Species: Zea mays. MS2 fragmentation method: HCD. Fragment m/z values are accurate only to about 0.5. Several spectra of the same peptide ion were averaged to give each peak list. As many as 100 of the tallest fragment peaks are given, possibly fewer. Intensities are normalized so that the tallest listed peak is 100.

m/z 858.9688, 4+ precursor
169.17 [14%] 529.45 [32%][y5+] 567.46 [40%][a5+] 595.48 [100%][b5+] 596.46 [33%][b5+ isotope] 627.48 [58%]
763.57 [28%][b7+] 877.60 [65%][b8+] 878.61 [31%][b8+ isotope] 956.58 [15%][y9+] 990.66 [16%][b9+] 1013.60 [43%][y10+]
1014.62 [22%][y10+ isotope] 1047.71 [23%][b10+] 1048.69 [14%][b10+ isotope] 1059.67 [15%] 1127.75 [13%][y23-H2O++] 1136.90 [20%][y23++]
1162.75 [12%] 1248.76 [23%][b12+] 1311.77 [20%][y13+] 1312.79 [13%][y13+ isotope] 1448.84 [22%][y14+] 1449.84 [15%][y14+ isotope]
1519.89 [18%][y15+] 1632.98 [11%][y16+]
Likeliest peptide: LRDPIPANLGNSPASVVVLAHNALGGC(cam)IPPSIGR
How sure: 90%
PTMs: carbamidomethylation on C27; Matched intensity: 86%; Cleavages seen: 14 of 33; Residues the ladder does not order: L1-I5, P6-A7, P13-V18, N22-L24, G26-P29, P30-R34